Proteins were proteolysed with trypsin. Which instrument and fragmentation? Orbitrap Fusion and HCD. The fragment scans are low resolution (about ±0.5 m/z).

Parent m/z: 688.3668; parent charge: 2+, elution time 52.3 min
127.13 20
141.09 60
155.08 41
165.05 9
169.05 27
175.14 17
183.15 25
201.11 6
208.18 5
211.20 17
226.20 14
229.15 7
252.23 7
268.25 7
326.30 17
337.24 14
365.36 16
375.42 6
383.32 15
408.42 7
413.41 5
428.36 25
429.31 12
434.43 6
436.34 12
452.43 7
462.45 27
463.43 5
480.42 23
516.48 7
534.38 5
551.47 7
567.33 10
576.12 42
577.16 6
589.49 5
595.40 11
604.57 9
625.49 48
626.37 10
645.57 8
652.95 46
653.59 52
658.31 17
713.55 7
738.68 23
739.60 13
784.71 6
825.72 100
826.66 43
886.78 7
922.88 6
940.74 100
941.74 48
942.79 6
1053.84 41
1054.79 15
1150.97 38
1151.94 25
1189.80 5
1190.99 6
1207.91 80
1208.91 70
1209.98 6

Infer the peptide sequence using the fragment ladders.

Precursor: m/z 688.3668; charge: 2+; neutral mass: 1374.719 Da.

y-ion series, C-terminus onward, starting at 19.018 (water plus a proton):
y(n) 375.42: +356.40 = an unread stretch
y(n) 462.45: +87.03 = S
y(n) 625.49: +163.04 = Y
y(n) 738.68: +113.19 = L/I
y(n) 825.72: +87.04 = S
y(n) 940.74: +115.02 = D
y(n) 1053.84: +113.10 = L/I
y(n) 1150.97: +97.13 = P
y(n) 1207.91: +56.94 = G
Between the last y ion and the whole peptide (MH+): 167.82 = a gap, perhaps A + P

So far the sequence reads <167.82>GPLDSLYS<356.40>, with masses in place of the unread parts. Read L as L or I.

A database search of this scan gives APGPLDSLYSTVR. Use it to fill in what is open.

167.82 = AP (calculated 168.090)
356.40 = TVR (calculated 356.217)
Calculated mass 1374.714 Da; observed 1374.719 Da.

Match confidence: 0.99
Peak identities: y3 = 375.42, y4 = 462.45, y5 = 625.49, y6 = 738.68, y7 = 825.72, y7++ = 413.41, y8 = 940.74, y9 = 1053.84, y10 = 1150.97, y10++ = 576.12, y11 = 1207.91, y11++ = 604.57, y12++ = 652.95, b6 = 551.47, y11-H2O = 1189.80, y11-NH3 = 1190.99, a5 = 408.42, a9 = 886.78, y4 isotope = 463.43, y5 isotope = 626.37, y6 isotope = 739.60, y7 isotope = 826.66, y8 isotope = 941.74, y9 isotope = 1054.79, y10 isotope = 1151.94, y11 isotope = 1208.91